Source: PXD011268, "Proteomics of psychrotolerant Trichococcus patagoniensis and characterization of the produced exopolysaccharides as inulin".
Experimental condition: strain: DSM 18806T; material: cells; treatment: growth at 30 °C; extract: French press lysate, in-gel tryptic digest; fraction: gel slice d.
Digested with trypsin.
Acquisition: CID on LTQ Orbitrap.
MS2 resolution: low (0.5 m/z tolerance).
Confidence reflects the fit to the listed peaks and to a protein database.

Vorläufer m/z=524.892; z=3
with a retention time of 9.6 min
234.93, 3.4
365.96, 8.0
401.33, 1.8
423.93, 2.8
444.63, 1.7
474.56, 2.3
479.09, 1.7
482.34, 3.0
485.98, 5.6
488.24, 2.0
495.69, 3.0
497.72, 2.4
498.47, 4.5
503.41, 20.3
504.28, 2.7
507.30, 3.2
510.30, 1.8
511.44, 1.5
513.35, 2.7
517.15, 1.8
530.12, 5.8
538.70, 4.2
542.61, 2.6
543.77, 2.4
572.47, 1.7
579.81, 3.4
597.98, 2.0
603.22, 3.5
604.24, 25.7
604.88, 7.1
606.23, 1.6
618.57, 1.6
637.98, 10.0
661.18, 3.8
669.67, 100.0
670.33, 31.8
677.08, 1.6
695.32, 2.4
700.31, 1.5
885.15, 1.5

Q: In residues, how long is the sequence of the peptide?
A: It has 13 residues.

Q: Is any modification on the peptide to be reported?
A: Reportable modification: yes; oxidation on M2 and oxidation on M6.

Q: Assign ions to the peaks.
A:
mz,ion
488.24,y(4)
538.70,y(9)++
604.24,y(10)++ +M
669.67,y(11)++ +M
234.93,b(2) +SM[+15.9949]
365.96,b(3) +M

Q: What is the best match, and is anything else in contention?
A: SM[+15.9949]MMQM[+15.9949]GQKPSER - 95%

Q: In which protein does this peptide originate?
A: UPF0154 protein C8U37_10920 (C8U37_10920, A0A2T5IKA3), residues 46 to 58.

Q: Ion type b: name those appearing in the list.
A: b2 and b3.

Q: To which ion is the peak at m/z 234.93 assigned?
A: The ion observed at m/z 234.93 is b(2). It represents the first 2 residues (SM), charge 1+.